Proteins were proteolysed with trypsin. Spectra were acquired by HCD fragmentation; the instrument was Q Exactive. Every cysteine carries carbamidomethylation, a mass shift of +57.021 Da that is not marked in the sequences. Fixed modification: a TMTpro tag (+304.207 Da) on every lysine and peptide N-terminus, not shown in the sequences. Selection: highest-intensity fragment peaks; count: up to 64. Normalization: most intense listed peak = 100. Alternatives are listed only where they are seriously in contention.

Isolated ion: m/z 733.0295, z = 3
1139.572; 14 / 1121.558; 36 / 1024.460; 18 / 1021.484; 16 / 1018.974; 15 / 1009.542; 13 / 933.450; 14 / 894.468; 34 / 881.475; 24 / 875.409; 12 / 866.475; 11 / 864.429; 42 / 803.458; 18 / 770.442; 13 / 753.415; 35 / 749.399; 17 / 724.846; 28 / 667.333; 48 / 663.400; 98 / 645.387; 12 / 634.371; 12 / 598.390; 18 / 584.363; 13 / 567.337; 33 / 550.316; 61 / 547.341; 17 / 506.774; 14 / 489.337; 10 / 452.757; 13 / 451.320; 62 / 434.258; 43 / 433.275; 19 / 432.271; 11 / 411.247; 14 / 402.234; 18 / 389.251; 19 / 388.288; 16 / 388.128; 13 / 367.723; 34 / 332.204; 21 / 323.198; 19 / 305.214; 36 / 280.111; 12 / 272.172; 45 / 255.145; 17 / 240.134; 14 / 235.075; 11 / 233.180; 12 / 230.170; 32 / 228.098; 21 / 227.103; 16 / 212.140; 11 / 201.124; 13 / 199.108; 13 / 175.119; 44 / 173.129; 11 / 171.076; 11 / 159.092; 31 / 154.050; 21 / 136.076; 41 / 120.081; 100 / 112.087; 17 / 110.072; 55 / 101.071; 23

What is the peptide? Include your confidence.
ELSDDCFQQWGVRPR
Assignment confidence: 99%
Alternatives: none in contention

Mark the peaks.
101.071 [Q immonium] | 112.087 [R-NH3 immonium] | 120.081 [F immonium] | 159.092 [W immonium] | 175.119 [y1] | 255.145 [y2-NH3] | 272.172 [y2] | 305.214 [whole tag] | 411.247 [y3-NH3] | 434.258 [b1] | 547.341 [b2] | 567.337 [y5-NH3] | 584.363 [y5] | 634.371 [b3] | 667.333 [y10++] | 724.846 [y11++] | 749.399 [b4] | 753.415 [y6-NH3] | 770.442 [y6] | 864.429 [b5] | 881.475 [y7-NH3] | 1009.542 [y8-NH3] | 1024.460 [b6]

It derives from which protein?
Lysosomal Pro-X carboxypeptidase (PRCP, P42785), residues 389 to 403.